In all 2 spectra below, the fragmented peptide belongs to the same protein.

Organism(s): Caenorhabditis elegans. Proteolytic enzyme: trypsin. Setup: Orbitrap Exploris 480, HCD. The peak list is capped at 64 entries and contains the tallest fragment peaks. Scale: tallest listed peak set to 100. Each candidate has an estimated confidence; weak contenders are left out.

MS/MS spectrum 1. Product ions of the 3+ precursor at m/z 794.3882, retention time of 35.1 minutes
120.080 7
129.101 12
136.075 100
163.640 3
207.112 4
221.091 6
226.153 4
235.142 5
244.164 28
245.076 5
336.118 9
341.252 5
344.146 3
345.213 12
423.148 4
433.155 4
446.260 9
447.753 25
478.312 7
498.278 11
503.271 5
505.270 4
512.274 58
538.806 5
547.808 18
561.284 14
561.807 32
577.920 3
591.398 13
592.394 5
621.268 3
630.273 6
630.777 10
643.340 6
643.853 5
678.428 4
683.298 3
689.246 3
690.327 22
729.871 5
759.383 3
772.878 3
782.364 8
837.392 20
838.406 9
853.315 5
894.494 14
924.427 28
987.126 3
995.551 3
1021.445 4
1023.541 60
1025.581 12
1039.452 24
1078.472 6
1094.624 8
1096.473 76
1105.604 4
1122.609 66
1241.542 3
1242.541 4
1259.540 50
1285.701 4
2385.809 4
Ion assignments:
- Y immonium, 136.08
- y10, 1096.47
- b10, 1122.61
- b9, 1023.54
- b9^2, 512.27
- y11, 1259.54
- b10^2, 561.81
- y8, 924.43
- y2, 244.16
- b8^2, 447.75
- y9, 1039.45
- y6, 690.33
- y7, 837.39
- y5, 561.28
- b8, 894.49
- b5, 591.40
- y1-18, 129.10
- y3, 345.21
- y4, 446.26
- YGD internal, 336.12
- b4, 478.31
- F immonium, 120.08
- b11^2, 643.34
- y10-18, 1078.47
- YG internal, 221.09
- y11^2, 630.27
- b9-18^2, 503.27
- DE internal, 245.08
- b3, 341.25
- STDE internal, 433.16
- b6, 678.43
- y2-18, 226.15
- y9-18, 1021.45
- YGDS internal, 423.15
- a9, 995.55
- b14^2, 772.88
- DEV internal, 344.15
- y11-18^2, 621.27
Assignment: KLVHISTDEVYGDSFEDTTPK (99%)

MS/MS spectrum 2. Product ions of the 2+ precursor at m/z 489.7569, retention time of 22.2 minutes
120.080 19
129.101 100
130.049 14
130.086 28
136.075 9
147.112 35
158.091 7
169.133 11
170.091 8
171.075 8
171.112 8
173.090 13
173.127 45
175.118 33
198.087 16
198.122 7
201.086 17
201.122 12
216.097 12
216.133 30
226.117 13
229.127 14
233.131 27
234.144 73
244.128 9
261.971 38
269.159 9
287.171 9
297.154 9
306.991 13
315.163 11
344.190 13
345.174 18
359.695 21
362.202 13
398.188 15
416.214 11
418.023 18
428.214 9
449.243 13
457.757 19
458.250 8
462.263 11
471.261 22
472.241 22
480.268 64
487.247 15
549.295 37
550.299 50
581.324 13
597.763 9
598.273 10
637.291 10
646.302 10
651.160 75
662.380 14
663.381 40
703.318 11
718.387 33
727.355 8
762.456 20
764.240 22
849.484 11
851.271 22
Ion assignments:
- y1-18, 129.10
- y2, 234.14
- y1, 147.11
- y6, 718.39
- y2-18, 216.13
- y1-17, 130.09
- a2, 233.13
- y6^2, 359.70
- p-64^2, 457.76
- F immonium, 120.08
- b3, 398.19
- y5, 581.32
- b5, 646.30
- b6-18, 727.36
Assignment: M(ox)IHFTVSK (99%)

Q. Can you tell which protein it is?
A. dTDP-D-glucose 4,6-dehydratase (bus-5, Q20697).

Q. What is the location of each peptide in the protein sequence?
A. KLVHISTDEVYGDSFEDTTPK (131-151), MIHFTVSK (269-276).

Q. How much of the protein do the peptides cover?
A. That is 29 of 342 residues, so 8%.